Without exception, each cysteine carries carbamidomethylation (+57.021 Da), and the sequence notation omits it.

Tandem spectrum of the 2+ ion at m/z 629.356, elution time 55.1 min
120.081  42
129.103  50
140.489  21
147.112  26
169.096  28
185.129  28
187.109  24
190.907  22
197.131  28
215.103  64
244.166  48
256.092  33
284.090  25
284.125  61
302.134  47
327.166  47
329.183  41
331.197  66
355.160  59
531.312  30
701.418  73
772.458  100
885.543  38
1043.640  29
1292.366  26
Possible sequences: {"VDSAIAGLSISPK": "near certain, 99%"}
Modifications: none
Molecular formula: C55H96N14O19
Intensity explained: 72%
Backbone bonds with an ion: 9 of 12
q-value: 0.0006
Protein: Uncharacterized protein (KXV57_005889, A0A229WQH1)
Marked peaks: y(1)+ 147.112; y(2)+ 244.166; y(3)+ 331.197; y(5)+ 531.312; y(7)+ 701.418; y(8)+ 772.458; y(9)+ 885.543; b(2)+ 215.103; b(3)+ 302.134; y(1)-H2O+ 129.103; b(3)-H2O+ 284.125; b(4)-H2O+ 355.160; a(2)+ 187.109; internal AI 185.129; internal AGLS 329.183

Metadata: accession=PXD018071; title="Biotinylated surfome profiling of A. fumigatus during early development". The sample analysed here came from Aspergillus fumigatus CEA10. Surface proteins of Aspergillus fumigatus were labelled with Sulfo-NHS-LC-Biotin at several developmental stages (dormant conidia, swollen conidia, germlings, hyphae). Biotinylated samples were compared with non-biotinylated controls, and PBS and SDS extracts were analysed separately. Experimental condition: strain: CEA10; extract: SDS buffer extract. Proteins were subjected to digestion with trypsin. Spectra from Q Exactive HF.